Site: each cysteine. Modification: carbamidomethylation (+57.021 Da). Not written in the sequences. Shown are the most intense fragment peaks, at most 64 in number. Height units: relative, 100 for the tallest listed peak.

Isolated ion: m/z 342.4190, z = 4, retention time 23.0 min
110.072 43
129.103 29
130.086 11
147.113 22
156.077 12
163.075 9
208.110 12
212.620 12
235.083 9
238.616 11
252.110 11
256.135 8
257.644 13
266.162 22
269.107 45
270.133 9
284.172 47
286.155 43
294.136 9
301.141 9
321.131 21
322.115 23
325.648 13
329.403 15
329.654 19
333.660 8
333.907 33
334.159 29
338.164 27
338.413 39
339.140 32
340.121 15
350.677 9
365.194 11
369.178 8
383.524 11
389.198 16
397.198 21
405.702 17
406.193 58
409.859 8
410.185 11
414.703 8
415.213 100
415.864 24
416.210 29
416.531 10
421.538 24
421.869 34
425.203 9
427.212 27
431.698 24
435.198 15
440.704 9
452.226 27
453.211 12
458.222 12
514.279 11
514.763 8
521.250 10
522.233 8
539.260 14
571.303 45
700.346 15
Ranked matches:
  SNHISQEGVMHK: 99%
Matched intensity: 69%
Protein: Ubiquitin carboxyl-terminal hydrolase 16 (USP16, Q9Y5T5)
Location: 495-506
Species: Homo sapiens
Measured neutral mass: 1365.647 Da
Residues the ladder does not order: none
Fragment matches: 110.07: immonium H | 129.10: y1-H2O | 130.09: y1-NH3 | 147.11: y1 | 208.11: y3++ | 252.11: NH internal | 257.64: y4++ | 266.16: y2-H2O | 269.11: MH internal | 270.13: b5++ | 284.17: y2 | 286.16: y5++ | 321.13: b3-H2O | 322.12: b3-NH3 | 325.65: b6-NH3++ | 334.16: b6++ | 338.16: precursor-NH3++++ | 338.41: precursor-NH3++++ isotope | 339.14: b3 | 350.68: y6++ | 365.19: NHI internal | 389.20: y10+++ | 405.70: y7-H2O++ | 406.19: y7-NH3++ | 414.70: y7++ | 415.21: y3 | 427.21: y11+++ | 435.20: b4-NH3 | 452.23: b4 | 458.22: y8++ | 514.28: y4 | 514.76: y9++ | 521.25: b5-H2O | 522.23: b5-NH3 | 539.26: b5 | 571.30: y5 | 700.35: y6

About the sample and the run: Origin (species): Homo sapiens. Cleavage enzyme: trypsin. MS/MS fragmentation: HCD.